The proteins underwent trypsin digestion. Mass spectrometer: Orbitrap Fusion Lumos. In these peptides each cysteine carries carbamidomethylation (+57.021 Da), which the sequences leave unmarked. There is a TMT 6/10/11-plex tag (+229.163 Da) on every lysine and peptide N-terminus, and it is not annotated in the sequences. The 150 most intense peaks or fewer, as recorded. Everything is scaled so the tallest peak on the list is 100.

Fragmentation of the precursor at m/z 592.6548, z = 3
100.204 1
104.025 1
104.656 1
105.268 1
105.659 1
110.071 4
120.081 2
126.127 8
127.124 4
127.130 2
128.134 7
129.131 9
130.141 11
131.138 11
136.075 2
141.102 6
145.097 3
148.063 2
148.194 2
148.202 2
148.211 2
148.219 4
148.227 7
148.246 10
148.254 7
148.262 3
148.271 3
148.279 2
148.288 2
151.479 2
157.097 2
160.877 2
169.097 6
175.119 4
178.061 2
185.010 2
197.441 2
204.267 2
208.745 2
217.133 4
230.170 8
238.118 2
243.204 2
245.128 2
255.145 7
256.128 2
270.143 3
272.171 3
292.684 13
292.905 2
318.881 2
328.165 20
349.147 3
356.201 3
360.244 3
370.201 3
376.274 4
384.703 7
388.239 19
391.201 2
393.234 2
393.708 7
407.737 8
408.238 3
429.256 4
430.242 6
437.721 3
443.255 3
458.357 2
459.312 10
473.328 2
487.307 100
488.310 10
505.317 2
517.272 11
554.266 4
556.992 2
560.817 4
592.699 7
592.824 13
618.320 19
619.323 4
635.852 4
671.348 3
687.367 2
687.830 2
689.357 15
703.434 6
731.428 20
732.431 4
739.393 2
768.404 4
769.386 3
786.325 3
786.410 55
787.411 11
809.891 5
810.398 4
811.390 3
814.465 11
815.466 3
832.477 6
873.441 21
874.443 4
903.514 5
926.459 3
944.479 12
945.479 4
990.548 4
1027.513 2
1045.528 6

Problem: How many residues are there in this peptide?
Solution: Number of residues: 16.

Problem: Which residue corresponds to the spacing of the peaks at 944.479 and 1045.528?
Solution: A gap of 101.049 fits threonine (T), residue mass 101.048.

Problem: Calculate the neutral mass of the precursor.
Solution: That works out to 1774.943 Da: (m/z − 1.00728) × 3.

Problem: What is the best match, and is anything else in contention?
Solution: SAVPFTASPATSSAPR
Confidence: 99%
Could also be: nothing close

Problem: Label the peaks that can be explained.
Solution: 175.119 y1+, 272.171 y2+, 430.242 y4+, 517.272 y5+, 618.320 y6+, 689.357 y7+, 786.410 y8+, 393.708 y8++, 873.441 y9+, 944.479 y10+, 1045.528 y11+, 388.239 b2+, 487.307 b3+, 731.428 b5+, 832.477 b6+, 903.514 b7+, 990.548 b8+, 255.145 y2-NH3+, 671.348 y7-H2O+, 768.404 y8-H2O+, 769.386 y8-NH3+, 384.703 y8-H2O++, 926.459 y10-H2O+, 1027.513 y11-H2O+, 814.465 b6-H2O+, 360.244 a2+, 459.312 a3+, 703.434 a5+, 141.102 int(PA-CO), 169.097 int(PA), 217.133 int(PF-CO), 238.118 int(ASP-H2O), 245.128 int(PF), 256.128 int(ASP), 270.143 int(PAT), 120.081 immonium F, 230.170 whole tag, 126.127 reporter, 127.124 reporter, 127.130 reporter, 128.134 reporter, 129.131 reporter, 130.141 reporter, 131.138 reporter, 488.310 b3+ 13C, 619.323 y6+ 13C, 732.431 b5+ 13C, 787.411 y8+ 13C, 815.466 b6-H2O+ 13C, 874.443 y9+ 13C, 945.479 y10+ 13C

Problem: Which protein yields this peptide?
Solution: PDZ and LIM domain 1 (PDLIM1, A0ABI7XWP8), residues 157 to 172.

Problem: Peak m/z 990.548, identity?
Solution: The identity of the m/z 990.548 peak is b8+: the first 8 residues (SAVPFTAS), charge 1+.

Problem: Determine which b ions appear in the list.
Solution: b2, b3, b5, b6, b7 and b8.